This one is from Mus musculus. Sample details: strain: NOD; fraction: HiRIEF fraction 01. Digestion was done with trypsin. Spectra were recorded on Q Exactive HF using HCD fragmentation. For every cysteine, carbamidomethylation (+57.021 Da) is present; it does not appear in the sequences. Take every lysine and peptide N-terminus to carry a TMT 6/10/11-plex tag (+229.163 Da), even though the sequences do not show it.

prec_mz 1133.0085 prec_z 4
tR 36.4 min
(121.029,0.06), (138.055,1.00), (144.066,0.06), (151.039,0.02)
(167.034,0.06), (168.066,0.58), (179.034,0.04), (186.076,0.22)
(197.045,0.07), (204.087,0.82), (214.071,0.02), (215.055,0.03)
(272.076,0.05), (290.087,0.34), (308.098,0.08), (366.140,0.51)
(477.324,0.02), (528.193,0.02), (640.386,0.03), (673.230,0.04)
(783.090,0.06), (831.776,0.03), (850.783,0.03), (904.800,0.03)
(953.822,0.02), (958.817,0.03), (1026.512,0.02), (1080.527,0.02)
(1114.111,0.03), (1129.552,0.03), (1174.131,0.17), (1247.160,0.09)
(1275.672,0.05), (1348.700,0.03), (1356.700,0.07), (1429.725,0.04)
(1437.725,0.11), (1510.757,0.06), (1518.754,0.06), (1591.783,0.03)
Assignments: no assignments
Matches: no reliable match